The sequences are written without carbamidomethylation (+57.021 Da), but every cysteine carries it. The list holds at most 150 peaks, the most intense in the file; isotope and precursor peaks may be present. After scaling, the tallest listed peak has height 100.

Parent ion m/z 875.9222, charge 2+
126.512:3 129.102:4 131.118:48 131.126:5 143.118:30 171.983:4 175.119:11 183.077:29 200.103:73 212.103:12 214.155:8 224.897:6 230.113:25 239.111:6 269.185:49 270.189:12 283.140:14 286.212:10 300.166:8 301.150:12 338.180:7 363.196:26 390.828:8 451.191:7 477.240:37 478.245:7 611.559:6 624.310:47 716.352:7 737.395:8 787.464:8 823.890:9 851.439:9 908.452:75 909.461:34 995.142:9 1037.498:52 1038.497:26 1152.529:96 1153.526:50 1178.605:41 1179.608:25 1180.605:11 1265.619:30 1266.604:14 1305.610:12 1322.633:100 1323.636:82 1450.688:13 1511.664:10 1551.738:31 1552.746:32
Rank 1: AQTQGLDEGNLFNSTR
Match confidence: 0.99
PTMs: none
Precursor error: +0.9 ppm
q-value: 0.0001
Order not shown by the fragments: A1-Q2, S14-T15
Labelled peaks: 175.119 y1 | 183.077 b2-NH3 | 200.103 b2 | 212.103 internal-QT-H2O | 230.113 internal-QT | 283.140 b3-H2O | 301.150 b3 | 363.196 y3 | 477.240 y4 | 478.245 y4 isotope | 624.310 y5 | 737.395 y6 | 851.439 y7 | 908.452 y8 | 909.461 y8 isotope | 1037.498 y9 | 1038.497 y9 isotope | 1152.529 y10 | 1153.526 y10 isotope | 1265.619 y11 | 1305.610 y12-NH3 | 1322.633 y12 | 1323.636 y12 isotope | 1450.688 y13 | 1551.738 y14 | 1552.746 y14 isotope

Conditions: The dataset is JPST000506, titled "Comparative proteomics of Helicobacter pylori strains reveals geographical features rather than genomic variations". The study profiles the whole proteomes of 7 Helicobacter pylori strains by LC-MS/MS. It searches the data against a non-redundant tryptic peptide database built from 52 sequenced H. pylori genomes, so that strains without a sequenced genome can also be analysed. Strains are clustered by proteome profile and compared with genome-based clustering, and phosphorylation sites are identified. The sample: organism: Helicobacter pylori. The peptides come from proteins digested with trypsin.